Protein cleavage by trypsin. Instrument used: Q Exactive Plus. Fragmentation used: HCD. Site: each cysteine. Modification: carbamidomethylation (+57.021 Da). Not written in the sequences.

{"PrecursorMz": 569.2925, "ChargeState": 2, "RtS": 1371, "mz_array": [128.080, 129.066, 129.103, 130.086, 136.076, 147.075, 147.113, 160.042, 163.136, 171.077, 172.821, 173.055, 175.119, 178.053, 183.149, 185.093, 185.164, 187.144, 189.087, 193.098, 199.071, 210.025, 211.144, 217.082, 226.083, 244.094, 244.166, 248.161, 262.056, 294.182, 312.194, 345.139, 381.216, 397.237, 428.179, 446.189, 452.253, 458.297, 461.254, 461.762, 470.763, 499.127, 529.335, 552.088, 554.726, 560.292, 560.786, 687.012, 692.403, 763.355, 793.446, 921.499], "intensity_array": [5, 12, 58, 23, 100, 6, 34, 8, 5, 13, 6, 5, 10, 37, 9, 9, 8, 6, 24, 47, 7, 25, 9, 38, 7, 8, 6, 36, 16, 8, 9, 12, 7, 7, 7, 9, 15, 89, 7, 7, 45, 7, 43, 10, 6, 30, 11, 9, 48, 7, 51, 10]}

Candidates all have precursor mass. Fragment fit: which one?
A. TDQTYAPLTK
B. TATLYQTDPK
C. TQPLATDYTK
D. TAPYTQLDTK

Selected: A, TDQTYAPLTK. Matching the b and y ions to the spectrum gives 11 for A, 2 for B, 2 for C and 2 for D.

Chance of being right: 0.99
Ion assignments:
129.103  y1-H2O
130.086  y1-NH3
136.076  imm. Y
147.113  y1
183.149  int. PL-CO
189.087  a2
199.071  b2-H2O
211.144  int. PL
217.082  b2
244.094  int. DQ
248.161  y2
294.182  int. PLT-H2O
312.194  int. PLT
345.139  b3
428.179  b4-H2O
446.189  b4
452.253  y8-H2O++
458.297  y4
461.254  y8++
529.335  y5
560.292  p-H2O++
560.786  p-NH3++
692.403  y6
793.446  y7
921.499  y8